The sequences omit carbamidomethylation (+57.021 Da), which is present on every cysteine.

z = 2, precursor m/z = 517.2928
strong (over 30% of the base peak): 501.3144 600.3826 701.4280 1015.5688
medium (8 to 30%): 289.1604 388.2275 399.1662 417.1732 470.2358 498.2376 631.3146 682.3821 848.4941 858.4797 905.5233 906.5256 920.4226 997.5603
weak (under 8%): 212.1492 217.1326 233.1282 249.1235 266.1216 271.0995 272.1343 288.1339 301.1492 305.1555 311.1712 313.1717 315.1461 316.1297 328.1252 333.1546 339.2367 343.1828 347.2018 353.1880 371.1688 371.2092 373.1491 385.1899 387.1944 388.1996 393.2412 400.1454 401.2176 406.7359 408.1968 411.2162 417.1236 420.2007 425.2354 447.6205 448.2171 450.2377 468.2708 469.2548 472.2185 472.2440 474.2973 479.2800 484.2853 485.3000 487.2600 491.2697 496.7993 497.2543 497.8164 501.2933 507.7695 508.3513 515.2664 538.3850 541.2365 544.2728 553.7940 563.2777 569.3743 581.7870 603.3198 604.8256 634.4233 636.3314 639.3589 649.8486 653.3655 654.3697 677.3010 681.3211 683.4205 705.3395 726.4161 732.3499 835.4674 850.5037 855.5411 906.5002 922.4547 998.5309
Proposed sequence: QGFTVLVNR, 99%
PTMs: none; Elemental formula: C46H76N14O13; Precursor mass error: -0.6 ppm; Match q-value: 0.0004; Observed mass: 1032.571 Da; Order taken from the database: N8-R9
Peak assignments: 289.1604 = y2; 388.2275 = y3; 501.3144 = y4; 600.3826 = y5; 701.4280 = y6; 848.4941 = y7; 905.5233 = y8; 333.1546 = b3; 272.1343 = y2-NH3; 371.2092 = y3-NH3; 484.2853 = y4-NH3; 683.4205 = y6-H2O; 315.1461 = b3-H2O; 316.1297 = b3-NH3; 417.1732 = b4-NH3; 515.2664 = b5-H2O; 305.1555 = a3; 249.1235 = internal FT; 906.5256 = y8 isotope

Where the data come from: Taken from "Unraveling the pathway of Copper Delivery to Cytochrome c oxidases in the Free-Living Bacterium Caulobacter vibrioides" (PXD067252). Taxonomy: Caulobacter vibrioides NA1000. Experimental condition: strain: NA1000; material: whole cells. Proteins were proteolysed with trypsin. Mass spectrometer used: timsTOF Pro.